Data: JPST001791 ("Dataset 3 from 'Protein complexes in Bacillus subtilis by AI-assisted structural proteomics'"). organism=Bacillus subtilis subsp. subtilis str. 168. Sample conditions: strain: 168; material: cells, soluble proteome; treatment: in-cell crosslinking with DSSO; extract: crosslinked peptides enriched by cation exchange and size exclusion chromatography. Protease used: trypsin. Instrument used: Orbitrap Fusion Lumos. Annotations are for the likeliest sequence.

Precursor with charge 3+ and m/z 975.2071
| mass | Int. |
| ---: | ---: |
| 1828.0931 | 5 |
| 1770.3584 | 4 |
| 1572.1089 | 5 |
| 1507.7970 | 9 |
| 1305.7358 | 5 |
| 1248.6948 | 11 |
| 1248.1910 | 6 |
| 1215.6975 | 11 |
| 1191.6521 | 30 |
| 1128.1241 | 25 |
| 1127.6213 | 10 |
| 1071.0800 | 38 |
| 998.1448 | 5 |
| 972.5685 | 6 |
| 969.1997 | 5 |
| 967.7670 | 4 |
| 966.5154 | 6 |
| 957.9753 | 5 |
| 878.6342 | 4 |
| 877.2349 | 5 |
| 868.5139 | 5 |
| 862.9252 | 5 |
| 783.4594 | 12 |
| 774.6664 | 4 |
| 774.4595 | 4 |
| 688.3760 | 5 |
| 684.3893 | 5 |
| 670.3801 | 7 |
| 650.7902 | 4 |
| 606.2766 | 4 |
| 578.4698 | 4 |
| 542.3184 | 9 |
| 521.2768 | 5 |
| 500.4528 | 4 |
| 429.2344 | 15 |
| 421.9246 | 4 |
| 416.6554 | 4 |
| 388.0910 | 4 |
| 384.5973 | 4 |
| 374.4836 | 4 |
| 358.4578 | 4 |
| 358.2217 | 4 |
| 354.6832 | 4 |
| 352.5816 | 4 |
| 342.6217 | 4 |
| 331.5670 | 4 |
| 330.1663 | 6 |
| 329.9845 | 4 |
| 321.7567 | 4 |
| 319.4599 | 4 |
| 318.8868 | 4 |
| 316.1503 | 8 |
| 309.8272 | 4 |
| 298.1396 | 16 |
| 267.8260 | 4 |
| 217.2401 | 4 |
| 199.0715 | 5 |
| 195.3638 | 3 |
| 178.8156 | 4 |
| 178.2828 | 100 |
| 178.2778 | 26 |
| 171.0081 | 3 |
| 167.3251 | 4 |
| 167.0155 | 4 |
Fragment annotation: 1071.0800 [y19++] | 1191.6521 [y21++] | 1128.1241 [y20++ 13C] | 298.1396 [b3-H2O] | 429.2344 [b4] | 783.4594 [b7] | 1248.6948 [y22++ 13C] | 1215.6975 [y12] | 1127.6213 [y20++] | 542.3184 [b5] | 1507.7970 [y14] | 316.1503 [b3] | 670.3801 [b6] | 972.5685 [y9] | 1248.1910 [y22++] | 330.1663 [int SEL] | 521.2768 [int PIFY] | 969.1997 [prec-H2O+++]
Match: VSELLQLPIFYLEYSGVLGDIEAVKK - 90%
Mods: none | Calculated mass: 2922.5994 Da | Precursor mass error: +0.0 ppm | Explained intensity: 42% | Protein match: Heptaprenylglyceryl phosphate synthase (pcrB, O34790) | Species: Bacillus subtilis | Neutral mass: 2922.599 Da | Order not fixed by the main ion series: V1-E3, P8-L12, E13-Y14, S15-V17, L18-K26